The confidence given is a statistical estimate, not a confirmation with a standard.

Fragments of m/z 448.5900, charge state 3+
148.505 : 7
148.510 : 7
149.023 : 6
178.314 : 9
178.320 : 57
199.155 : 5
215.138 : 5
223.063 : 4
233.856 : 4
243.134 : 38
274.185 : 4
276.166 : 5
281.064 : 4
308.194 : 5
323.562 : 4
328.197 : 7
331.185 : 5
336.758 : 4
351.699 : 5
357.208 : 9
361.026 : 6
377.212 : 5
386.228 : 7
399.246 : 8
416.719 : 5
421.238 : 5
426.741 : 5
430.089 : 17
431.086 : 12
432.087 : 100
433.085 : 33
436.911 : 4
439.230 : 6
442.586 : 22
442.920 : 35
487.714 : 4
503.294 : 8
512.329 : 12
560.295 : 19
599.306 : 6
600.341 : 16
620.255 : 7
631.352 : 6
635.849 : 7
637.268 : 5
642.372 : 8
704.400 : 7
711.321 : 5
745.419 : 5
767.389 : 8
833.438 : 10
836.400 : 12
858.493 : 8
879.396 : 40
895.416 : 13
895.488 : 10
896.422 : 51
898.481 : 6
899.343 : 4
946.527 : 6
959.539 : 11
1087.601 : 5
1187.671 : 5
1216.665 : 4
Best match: GARPLFAQTQVR 99%
PTMs: none
Precursor error: +0.9 ppm
Intensity explained: 25%
Backbone bonds with an ion: 8 of 11
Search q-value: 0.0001
Stretches of unproven order: G1-A2, R3-P4, V11-R12
Peaks accounted for: 274.185 is y2, 351.699 is y6(2+), 357.208 is b7(2+), 386.228 is z3, 399.246 is c4, 416.719 is y7-NH3(2+), 421.238 is b8(2+), 442.586 is precursor-H2O(3+), 442.920 is precursor-H2O(3+) M+1, 503.294 is y4, 512.329 is c5, 600.341 is z10(2+), 631.352 is y5, 642.372 is b6, 833.438 is z7, 858.493 is c8, 946.527 is z8, 959.539 is c9, 1087.601 is c10

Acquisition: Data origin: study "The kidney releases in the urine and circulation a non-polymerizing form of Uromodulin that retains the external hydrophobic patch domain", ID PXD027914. Conditions of this sample: organism: Homo sapiens; method: Orbitrap Fusion Lumos, trypsin digest, EThcD. Protease: trypsin. Fragmentation | EThcD.